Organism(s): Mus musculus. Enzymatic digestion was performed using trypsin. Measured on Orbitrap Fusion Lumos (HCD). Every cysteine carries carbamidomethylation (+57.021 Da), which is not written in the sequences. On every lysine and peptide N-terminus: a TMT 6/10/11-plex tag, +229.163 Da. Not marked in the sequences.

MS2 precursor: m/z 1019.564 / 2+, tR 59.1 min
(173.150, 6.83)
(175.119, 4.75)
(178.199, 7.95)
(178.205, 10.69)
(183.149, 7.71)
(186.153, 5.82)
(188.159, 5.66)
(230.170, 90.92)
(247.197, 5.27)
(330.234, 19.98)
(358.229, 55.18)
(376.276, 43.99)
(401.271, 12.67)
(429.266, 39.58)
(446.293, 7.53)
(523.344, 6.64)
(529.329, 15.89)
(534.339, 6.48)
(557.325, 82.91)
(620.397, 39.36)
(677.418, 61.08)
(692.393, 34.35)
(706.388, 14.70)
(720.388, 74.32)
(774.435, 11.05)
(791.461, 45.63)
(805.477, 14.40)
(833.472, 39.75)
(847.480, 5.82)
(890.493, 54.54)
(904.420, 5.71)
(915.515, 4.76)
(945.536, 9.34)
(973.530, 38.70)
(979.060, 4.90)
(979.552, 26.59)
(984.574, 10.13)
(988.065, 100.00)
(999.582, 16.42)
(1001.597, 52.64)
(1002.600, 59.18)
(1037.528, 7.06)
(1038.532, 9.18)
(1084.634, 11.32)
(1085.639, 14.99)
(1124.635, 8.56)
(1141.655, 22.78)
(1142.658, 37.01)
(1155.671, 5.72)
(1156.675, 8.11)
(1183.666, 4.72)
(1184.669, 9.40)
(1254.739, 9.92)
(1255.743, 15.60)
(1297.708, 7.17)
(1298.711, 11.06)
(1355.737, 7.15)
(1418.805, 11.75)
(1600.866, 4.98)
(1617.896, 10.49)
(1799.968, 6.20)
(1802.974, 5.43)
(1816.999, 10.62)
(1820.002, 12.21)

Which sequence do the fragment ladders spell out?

Neutral precursor mass: 2037.113 Da, from m/z 1019.564 at charge 2+.

y ions: C-terminus first, starting mass water plus a proton (19.018):
y1 376.276: +357.258 = K(+229.16)
y2 523.344: +147.068 = F
y3 620.397: +97.053 = P
y4 677.418: +57.021 = G
y5 791.461: +114.043 = N
y7 1001.597: +210.136 = a gap that may be L/I + P (this step gives no order)
Last y ion to MH+: 1036.52 = residues left unassigned

Reading the b ions from the N-terminus, with a proton (1.007) as the start:
b1 358.229: +357.222 = Q with the terminal +229.16
b2 429.266: +71.037 = A
b3 557.325: +128.059 = Q
b4 720.388: +163.063 = Y
b5 833.472: +113.084 = L/I
b6 890.493: +57.021 = G
b7 1037.528: +147.035 = M(+15.99)

Together the steps give QAQYLGM[Oxidation](210.136 Da)NGPFK, with each open stretch written as its mass. Read L as L or I.

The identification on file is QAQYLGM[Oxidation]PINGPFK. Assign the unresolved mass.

210.136 Da is PI, whose residues add up to 210.137.
The peptide's calculated mass is 2037.112 Da.

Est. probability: 99%
Ions assigned: 230.170 is cleaved tag | 330.234 is a(1) | 358.229 is b(1) | 376.276 is y(1) | 401.271 is a(2) | 429.266 is b(2) | 523.344 is y(2) | 529.329 is a(3) | 557.325 is b(3) | 620.397 is y(3) | 677.418 is y(4) | 692.393 is a(4) | 720.388 is b(4) | 774.435 is y(5)-NH3 | 791.461 is y(5) | 805.477 is a(5) | 833.472 is b(5) | 890.493 is b(6) | 973.530 is b(7)-CH4SO | 984.574 is y(7)-NH3 | 1001.597 is y(7) | 1002.600 is y(7) isotope | 1037.528 is b(7) | 1038.532 is b(7) isotope | 1084.634 is y(8)-CH4SO | 1085.639 is y(8)-CH4SO isotope | 1141.655 is y(9)-CH4SO | 1183.666 is b(9)-CH4SO | 1254.739 is y(10)-CH4SO | 1297.708 is b(10)-CH4SO | 1298.711 is b(10)-CH4SO isotope